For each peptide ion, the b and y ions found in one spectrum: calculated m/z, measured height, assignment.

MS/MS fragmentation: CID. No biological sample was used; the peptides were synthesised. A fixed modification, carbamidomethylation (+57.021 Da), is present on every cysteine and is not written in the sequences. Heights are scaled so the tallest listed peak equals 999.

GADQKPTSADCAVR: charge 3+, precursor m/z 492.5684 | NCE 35
173.1159 2 y3 2+
175.1190 31 y1
244.0928 67 b3
253.1312 27 y4 2+
274.1874 53 y2
299.1532 5 b6 2+
310.6447 82 y5 2+
345.2245 88 y3
346.1632 66 y6 2+
349.6770 14 b7 2+
372.1514 89 b4
389.6793 59 y7 2+
393.1931 24 b8 2+
428.7116 65 b9 2+
440.2031 7 y8 2+
486.2251 268 b10 2+
488.7295 1 y9 2+
500.2463 16 b5
505.2551 145 y4
552.7770 172 y10 2+
566.2404 42 b11 2+
597.2991 3 b6
601.7590 31 b12 2+
616.8062 177 y11 2+
620.2820 234 y5
651.2932 64 b13 2+
674.3197 999 y12 2+
691.3192 50 y6
698.3468 44 b7
778.3512 29 y7
785.3788 46 b8
856.4159 34 b9
879.3989 4 y8
971.4429 11 b10
976.4517 12 y9
1104.5466 1 y10

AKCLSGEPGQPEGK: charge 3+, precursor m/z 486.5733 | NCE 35
180.5886 1 b3 2+
200.1394 16 b2
204.1343 30 y2
237.1307 1 b4 2+
279.6477 3 y5 2+
280.6467 3 b5 2+
308.1585 2 y6 2+
309.1574 2 b6 2+
333.1768 3 y3
356.6848 999 y7 2+
360.1700 47 b3
373.6787 221 b7 2+
421.2061 8 y8 2+
422.2051 40 b8 2+
430.2296 180 y4
449.7169 14 y9 2+
450.7158 27 b9 2+
473.2541 51 b4
493.2329 5 y10 2+
514.7451 129 b10 2+
549.7749 3 y11 2+
558.2882 23 y5
560.2861 37 b5
563.2715 1 b11 2+
615.3097 58 y6
617.3076 14 b6
627.7928 33 b12 2+
629.7902 29 y12 2+
656.3035 3 b13 2+
712.3624 334 y7
746.3502 439 b7
841.4050 1 y8
843.4029 1 b8
898.4265 2 y9
900.4244 7 b9
985.4585 1 y10
1028.4829 5 b10

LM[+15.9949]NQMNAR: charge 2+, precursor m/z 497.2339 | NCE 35
175.1190 32 y1
246.1234 64 y4 2+
246.1561 64 y2
261.1267 221 b2
310.1527 1 y5 2+
360.1990 145 y3
367.1741 20 y6 2+
375.1697 49 b3
440.6918 276 y7 2+
491.2395 195 y4
503.2282 30 b4
619.2980 111 y5
634.2687 54 b5
733.3410 999 y6
748.3116 30 b6
819.3488 20 b7
880.3764 29 y7